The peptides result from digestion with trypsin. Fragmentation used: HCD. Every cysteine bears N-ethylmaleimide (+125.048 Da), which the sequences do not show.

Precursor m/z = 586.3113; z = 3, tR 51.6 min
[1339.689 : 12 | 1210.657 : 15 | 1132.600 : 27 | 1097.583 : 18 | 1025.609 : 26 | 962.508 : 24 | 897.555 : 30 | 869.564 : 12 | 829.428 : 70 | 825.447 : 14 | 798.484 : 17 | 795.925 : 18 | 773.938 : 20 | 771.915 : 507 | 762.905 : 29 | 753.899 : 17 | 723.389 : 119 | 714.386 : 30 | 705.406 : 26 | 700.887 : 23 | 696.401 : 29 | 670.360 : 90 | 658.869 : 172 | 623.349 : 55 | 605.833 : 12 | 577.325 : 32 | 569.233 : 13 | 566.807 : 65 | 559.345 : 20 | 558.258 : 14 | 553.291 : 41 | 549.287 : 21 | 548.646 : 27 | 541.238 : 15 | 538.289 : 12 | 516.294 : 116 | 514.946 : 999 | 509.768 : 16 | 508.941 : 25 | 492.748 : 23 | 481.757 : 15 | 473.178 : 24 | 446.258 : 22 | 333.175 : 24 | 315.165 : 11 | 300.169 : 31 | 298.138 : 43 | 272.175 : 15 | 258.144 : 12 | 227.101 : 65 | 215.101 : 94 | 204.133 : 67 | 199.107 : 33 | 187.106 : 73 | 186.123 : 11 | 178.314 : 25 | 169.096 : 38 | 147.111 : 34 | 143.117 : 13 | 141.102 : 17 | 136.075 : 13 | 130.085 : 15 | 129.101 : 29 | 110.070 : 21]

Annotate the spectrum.
110.070 immonium H; 129.101 y(1)-18; 130.085 y(1)-17; 147.111 y(1); 186.123 y(2)-18; 187.106 a(2); 199.107 internal PE-28; 204.133 y(2); 215.101 b(2); 227.101 internal PE; 298.138 internal PEA; 315.165 y(3)-18; 333.175 y(3); 446.258 y(4); 481.757 y(8)^2; 514.946 y(14)^3; 538.289 y(9)^2; 553.291 y(15)^3; 559.345 y(5); 566.807 y(10)^2; 623.349 y(11)^2; 658.869 y(12)^2; 696.401 y(6); 714.386 y(13)-18^2; 723.389 y(13)^2; 762.905 y(14)-18^2; 771.915 y(14)^2; 825.447 y(7); 829.428 y(15)^2; 962.508 y(8); 1132.600 y(10)

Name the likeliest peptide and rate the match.
VDPEALGLHEHIIEGK
Posterior probability: 99%